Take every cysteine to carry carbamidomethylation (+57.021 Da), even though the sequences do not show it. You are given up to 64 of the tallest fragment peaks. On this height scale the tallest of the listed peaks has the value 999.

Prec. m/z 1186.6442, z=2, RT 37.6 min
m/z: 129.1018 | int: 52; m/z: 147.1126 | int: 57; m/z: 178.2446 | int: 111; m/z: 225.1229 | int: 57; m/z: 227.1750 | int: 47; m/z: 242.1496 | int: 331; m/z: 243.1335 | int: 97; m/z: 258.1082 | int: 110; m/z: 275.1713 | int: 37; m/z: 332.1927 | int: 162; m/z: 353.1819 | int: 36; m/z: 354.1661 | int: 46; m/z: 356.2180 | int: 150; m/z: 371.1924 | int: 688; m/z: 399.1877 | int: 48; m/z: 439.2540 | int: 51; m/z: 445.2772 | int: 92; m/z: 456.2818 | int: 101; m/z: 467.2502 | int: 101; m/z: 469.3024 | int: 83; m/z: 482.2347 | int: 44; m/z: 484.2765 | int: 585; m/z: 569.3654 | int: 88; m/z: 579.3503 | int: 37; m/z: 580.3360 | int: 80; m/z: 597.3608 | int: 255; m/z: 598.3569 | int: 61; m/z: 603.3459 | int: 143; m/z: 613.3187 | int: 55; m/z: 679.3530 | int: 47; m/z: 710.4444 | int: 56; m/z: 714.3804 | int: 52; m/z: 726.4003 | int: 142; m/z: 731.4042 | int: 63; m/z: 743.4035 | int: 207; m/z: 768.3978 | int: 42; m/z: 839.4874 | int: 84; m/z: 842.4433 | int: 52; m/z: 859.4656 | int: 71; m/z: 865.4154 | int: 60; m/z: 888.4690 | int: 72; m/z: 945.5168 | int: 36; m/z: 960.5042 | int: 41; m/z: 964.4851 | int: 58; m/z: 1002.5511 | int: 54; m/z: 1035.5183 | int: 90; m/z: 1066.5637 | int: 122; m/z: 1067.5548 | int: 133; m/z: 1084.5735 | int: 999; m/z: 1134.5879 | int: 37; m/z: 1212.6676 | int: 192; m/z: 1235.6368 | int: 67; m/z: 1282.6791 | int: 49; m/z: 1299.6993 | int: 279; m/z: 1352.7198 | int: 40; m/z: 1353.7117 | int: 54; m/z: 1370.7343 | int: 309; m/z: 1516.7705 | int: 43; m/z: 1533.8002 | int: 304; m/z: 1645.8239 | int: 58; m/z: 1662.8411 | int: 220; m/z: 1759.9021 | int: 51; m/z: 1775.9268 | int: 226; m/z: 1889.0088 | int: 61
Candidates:
* IQELILEYASKPQQQGTLGQK, 99%
Modified residues: none
Theoretical neutral mass: 2371.2747 Da
Precursor error: -0.4 ppm
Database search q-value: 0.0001
Matched peaks: 1084.5735 [y10] | 371.1924 [b3] | 484.2765 [b4] | 242.1496 [b2] | 1370.7343 [y13] | 1533.8002 [y14] | 1299.6993 [y12] | 597.3608 [b5] | 1775.9268 [y16] | 1662.8411 [y15] | 1212.6676 [y11] | 332.1927 [y3] | 356.2180 [internal ELI] | 603.3459 [y6] | 1067.5548 [y10-17] | 1066.5637 [y10-18] | 258.1082 [internal QE] | 467.2502 [b4-17] | 456.2818 [a4] | 243.1335 [internal EL] | 445.2772 [y4] | 569.3654 [a5] | 839.4874 [b7] | 469.3024 [internal ELIL] | 580.3360 [b5-17] | 888.4690 [y16^2] | 859.4656 [y8] | 731.4042 [y7] | 1889.0088 [y17] | 1645.8239 [y15-17] | 147.1126 [y1] | 225.1229 [b2-17] | 710.4444 [b6] | 1353.7117 [y13-17] | 1002.5511 [b8] | 714.3804 [y7-17] | 129.1018 [y1-18] | 842.4433 [y8-17] | 1282.6791 [y12-17] | 227.1750 [internal LI] | 354.1661 [b3-17] | 482.2347 [internal PQQQ] | 1516.7705 [y14-17] | 1352.7198 [y13-18] | 579.3503 [b5-18] | 275.1713 [y2] | 353.1819 [b3-18]

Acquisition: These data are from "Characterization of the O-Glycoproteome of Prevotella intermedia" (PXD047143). The sample originates from Prevotella intermedia ATCC 25611 = DSM 20706. Prevotella intermedia was fractionated into membrane, soluble, detergent-extracted inner membrane and outer membrane vesicle samples to characterise its O-glycoproteome. Some membrane and vesicle samples were partially deglycosylated with trifluoromethanesulfonic acid. Proteins were separated by SDS-PAGE into 12 gel segments, digested and analysed by LC-MS/MS. Cells lysed and fractionated; SDS-PAGE into 12 gel segments, in-gel trypsin digestion; Dionex UHPLC with Orbitrap Fusion Lumos, FAIMS, HCD/CID/ETD/EThcD. Conditions of this sample: strain: ATCC 25611. Proteolytic enzyme: trypsin. Which instrument? Orbitrap Fusion Lumos.